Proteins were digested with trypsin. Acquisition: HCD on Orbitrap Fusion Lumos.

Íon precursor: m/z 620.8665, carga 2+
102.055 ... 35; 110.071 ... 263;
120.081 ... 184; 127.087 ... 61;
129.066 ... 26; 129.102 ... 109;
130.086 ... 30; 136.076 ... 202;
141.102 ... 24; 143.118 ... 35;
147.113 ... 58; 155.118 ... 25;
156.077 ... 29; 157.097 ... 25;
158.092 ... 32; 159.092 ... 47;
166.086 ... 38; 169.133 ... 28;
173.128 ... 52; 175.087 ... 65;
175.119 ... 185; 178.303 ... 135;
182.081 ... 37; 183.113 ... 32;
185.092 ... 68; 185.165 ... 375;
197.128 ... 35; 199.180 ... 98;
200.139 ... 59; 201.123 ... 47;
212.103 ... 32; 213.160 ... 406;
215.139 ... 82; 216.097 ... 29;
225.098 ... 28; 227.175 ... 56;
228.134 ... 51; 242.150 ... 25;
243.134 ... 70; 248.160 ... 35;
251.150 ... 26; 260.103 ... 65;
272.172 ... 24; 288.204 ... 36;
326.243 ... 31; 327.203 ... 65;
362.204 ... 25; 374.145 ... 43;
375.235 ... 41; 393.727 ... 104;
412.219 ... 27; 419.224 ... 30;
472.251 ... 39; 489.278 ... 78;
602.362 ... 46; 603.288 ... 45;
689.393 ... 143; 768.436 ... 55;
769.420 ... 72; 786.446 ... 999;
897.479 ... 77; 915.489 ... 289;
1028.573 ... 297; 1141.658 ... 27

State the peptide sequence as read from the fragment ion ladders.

For the precursor at m/z 620.8665 in charge state 2+, the neutral mass is 1239.718 Da.

y series (read from the C-terminus; start 19.018, water plus a proton):
y1 175.119: +156.101 = R
y2 288.204: +113.085 = L/I
y3 375.235: +87.031 = S
y4 489.278: +114.043 = N
y5 602.362: +113.084 = L/I
y6 689.393: +87.031 = S
y7 786.446: +97.053 = P
y8 915.489: +129.043 = E
y9 1028.573: +113.084 = L/I
y10 1141.658: +113.085 = L/I
What is left from the last y ion to MH+: 99.07 = V

The b-ion series, read from the N-terminus, with a start of 1.007 (one proton):
b2 213.160: +212.153 = a gap that may be L/I + V (this step gives no order)
b3 326.243: +113.083 = L/I

Answer: the peptide is VLIEPSINSIR, with calculated mass 1239.719 Da. The masses do not tell L from I, so that choice is not read from the ladders.

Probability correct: 99%
Peak identities: y7+ = 786.446, b2+ = 213.160, a2+ = 185.165, y9+ = 1028.573, y8+ = 915.489, y1+ = 175.119, y6+ = 689.393, y7++ = 393.727, int(LI-CO) = 199.180, int(IE-CO) = 215.139, y4+ = 489.278, y8-H2O+ = 897.479, y7-NH3+ = 769.420, int(IE) = 243.134, int(PS) = 185.092, int(IN-CO) = 200.139, int(LI) = 227.175, y7-H2O+ = 768.436, int(SI-CO) = 173.128, int(IN) = 228.134, int(SI) = 201.123, y5+ = 602.362, y3+ = 375.235, y4-NH3+ = 472.251, y2+ = 288.204, immonium E = 102.055, int(SI-H2O) = 183.113, y1-NH3+ = 158.092, b3+ = 326.243, y10+ = 1141.658, int(PSIN) = 412.219, int(PS-CO) = 157.097